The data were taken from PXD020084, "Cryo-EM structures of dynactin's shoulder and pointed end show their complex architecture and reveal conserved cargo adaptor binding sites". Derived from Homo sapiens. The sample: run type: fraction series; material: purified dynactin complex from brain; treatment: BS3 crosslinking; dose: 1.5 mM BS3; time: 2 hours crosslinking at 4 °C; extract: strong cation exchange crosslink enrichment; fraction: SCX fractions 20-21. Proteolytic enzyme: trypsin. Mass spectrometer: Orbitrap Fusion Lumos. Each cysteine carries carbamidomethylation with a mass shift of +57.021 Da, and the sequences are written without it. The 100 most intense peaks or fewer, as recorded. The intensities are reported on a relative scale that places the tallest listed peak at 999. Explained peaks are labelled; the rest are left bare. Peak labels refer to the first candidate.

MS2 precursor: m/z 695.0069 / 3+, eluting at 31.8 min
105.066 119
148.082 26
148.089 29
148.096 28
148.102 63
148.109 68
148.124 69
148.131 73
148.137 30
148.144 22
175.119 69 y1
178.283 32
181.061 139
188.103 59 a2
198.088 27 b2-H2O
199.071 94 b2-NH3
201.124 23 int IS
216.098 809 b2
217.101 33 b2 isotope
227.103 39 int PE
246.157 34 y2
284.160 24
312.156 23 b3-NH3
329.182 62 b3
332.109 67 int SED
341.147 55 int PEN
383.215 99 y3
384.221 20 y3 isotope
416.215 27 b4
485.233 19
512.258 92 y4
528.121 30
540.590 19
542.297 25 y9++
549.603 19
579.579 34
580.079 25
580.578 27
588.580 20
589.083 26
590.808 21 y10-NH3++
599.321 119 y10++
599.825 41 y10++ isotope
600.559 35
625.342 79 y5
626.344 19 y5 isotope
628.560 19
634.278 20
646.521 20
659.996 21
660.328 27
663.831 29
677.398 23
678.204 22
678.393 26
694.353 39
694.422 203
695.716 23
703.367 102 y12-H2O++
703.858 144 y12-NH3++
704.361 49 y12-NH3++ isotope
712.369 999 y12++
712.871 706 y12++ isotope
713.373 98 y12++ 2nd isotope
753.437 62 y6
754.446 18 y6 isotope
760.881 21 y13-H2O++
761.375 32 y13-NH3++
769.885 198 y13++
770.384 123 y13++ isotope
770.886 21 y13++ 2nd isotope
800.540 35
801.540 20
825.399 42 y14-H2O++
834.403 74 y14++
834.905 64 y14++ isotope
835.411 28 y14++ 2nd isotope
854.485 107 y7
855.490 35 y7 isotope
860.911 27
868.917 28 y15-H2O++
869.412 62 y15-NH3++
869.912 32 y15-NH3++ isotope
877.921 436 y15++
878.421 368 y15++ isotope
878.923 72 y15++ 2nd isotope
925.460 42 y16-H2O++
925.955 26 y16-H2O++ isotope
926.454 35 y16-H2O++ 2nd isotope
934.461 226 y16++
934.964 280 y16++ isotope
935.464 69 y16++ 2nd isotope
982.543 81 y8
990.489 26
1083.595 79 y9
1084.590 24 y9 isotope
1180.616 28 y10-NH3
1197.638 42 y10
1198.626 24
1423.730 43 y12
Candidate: SQISEDPENTQTKLEHAR
Posterior probability: 0.99
Modified residues: none | Molecular formula: C85H139N27O34 | Theoretical neutral mass: 2081.9978 Da | Precursor mass error: +0.5 ppm | Backbone bonds with an ion: 15 of 17 | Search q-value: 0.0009 | Observed mass: 2081.999 Da